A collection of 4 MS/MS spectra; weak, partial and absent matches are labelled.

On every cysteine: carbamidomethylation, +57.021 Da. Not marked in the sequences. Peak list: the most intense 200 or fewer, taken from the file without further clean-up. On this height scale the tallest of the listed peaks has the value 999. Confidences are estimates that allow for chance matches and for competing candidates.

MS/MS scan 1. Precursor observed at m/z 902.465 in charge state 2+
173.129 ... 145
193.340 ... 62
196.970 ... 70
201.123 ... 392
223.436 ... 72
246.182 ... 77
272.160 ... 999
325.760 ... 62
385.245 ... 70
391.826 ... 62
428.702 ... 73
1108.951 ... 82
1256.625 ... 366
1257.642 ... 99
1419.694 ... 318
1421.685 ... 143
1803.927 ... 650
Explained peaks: 246.182 is y2 +VK, 1256.625 is y11, 1419.694 is y12 +Y, 201.123 is b2 +SI, 272.160 is b3 +A, 385.245 is b4 +I, 1421.685 is b13, 173.129 is a2, 1803.927 is parent
Matches:
#1 SIAIYSDEDTRAVHVK (confidence 90%)
Share of listed intensity explained: 84% | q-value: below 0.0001 | Source protein: Acetyl-CoA/propionyl-CoA carboxylase, biotin carboxylation subunit (accC, A0A060HJZ9) | Taxon: Nitrososphaera viennensis | Measured neutral mass: 1802.915 Da

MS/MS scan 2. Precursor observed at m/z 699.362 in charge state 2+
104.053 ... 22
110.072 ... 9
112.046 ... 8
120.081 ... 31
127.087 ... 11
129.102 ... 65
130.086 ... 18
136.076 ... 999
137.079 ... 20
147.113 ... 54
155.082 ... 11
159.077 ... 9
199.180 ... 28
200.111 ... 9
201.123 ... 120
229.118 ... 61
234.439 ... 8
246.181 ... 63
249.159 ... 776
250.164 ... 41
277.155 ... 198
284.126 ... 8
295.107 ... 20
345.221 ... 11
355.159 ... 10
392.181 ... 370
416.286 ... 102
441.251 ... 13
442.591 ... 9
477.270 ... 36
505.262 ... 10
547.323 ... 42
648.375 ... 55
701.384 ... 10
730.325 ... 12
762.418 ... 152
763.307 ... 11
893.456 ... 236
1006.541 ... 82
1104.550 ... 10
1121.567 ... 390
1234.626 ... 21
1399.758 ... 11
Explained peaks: 147.113 is y1 +K, 246.181 is y2 +V, 416.286 is y4 +GL, 547.323 is y5 +M, 648.375 is y6 +T, 762.418 is y7 +N, 893.456 is y8 +M, 1006.541 is y9 +I, 1121.567 is y10 +D, 277.155 is b2 +YL, 392.181 is b3 +D, 505.262 is b4 +I, 129.102 is y1-H2O, 130.086 is y1-NH3, 1104.550 is y10-NH3, 249.159 is a2, 477.270 is a4, 201.123 is internal LD-CO, 229.118 is internal LD, 104.053 is imm M, 136.076 is imm Y, 137.079 is imm Y isotope, 250.164 is a2 isotope
Matches:
#1 YLDIMNTMGLVK (confidence 99%)
Share of listed intensity explained: 94% | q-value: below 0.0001 | Source protein: Uncharacterized protein (NVIE_016560, A0A060HH70) | Taxon: Nitrososphaera viennensis | Measured neutral mass: 1396.709 Da

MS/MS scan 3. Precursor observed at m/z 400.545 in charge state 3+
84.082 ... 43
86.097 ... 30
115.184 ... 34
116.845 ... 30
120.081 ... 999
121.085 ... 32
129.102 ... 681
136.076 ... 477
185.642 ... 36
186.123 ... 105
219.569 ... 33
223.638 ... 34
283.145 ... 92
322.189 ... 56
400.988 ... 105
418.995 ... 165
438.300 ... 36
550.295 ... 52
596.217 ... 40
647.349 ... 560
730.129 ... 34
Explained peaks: 322.189 is y2 +FR, 550.295 is y4 +VE, 647.349 is y5 +P, 283.145 is a2, 186.123 is internal GK, 84.082 is imm K-NH3, 120.081 is imm F, 136.076 is imm Y, 121.085 is imm F isotope
Matches:
#1 FYGGKPVEFR (confidence 90%)
Share of listed intensity explained: 66% | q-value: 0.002 | Source protein: Aminotransferase (NVIE_027470, A0A060HKI3) | Taxon: Nitrososphaera viennensis | Measured neutral mass: 1198.613 Da

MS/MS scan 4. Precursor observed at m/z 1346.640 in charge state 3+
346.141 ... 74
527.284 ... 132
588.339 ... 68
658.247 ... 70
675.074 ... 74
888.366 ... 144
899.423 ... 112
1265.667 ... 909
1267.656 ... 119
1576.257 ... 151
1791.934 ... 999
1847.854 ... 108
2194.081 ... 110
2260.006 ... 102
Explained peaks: 899.423 is y8, 1265.667 is y12, 1791.934 is y17, 346.141 is b3 +MVD, 888.366 is b8, 527.284 is internal PSDKV
Matches:
#1 MVDPANEMWTITCQDNGIGIPSDKVPVAVCSFLTSGK (confidence 60%)
Measured neutral mass: 4036.898 Da

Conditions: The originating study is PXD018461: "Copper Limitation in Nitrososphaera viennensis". Species of origin: Nitrososphaera viennensis EN76. Biomass filtered, bead-beating lysis, TRIzol protein extraction, methanol/acetone wash, in-solution Lys-C/trypsin digestion, desalting; 0.5 µg peptides on EASY-Spray C18, label-free DDA HCD on Q Exactive Plus. Protein cleavage by trypsin. Acquisition instrument: Q Exactive Plus. Peaks come from MaxQuant's processed lists, in which most multiply charged fragments are given as 1+.